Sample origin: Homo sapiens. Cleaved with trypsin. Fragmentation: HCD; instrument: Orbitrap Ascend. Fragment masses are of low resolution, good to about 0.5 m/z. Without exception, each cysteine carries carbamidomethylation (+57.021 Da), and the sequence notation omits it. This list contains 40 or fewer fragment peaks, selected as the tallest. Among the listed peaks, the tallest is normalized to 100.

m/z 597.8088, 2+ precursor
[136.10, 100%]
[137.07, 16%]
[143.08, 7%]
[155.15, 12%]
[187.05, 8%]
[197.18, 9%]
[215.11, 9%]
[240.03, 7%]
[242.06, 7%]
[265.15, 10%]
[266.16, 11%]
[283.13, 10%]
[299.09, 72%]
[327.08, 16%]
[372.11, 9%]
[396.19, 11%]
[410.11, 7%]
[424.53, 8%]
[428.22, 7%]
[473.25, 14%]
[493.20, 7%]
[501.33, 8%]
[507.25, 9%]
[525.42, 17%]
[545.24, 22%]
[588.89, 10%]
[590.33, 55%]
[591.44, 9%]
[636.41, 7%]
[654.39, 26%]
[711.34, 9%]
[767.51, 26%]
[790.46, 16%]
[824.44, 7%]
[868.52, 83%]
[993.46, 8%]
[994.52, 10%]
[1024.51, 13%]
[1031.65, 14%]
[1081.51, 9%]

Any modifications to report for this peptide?
Yes. Present: a heavy SILAC label on K9.

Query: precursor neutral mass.
From (m/z − 1.00728) × 2 we get 1193.603 Da.

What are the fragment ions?
155.15 y1 +K[+8.0142], 283.13 y2 +Q, 396.19 y3 +I, 525.42 y4 +E, 654.39 y5 +E, 767.51 y6 +L, 868.52 y7 +T, 1031.65 y8 +Y, 327.08 b2 +YY, 428.22 b3 +T, 265.15 y2-H2O, 266.16 y2-NH3, 636.41 y5-H2O, 410.11 b3-H2O, 299.09 a2, 507.25 y4-H2O or y8-H2O++, 588.89 precursor-H2O++

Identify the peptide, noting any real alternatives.
#1 YYTLEEIQK[+8.0142] - 0.99

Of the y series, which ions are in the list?
y1, y2, y3, y4, y5, y6, y7 and y8.

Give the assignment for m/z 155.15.
m/z 155.15 corresponds to y1, i.e. the last residue (K), charge 1+.

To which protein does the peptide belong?
Cytochrome b5 (CYB5A, P00167), residues 11 to 19.

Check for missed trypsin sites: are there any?
It has none.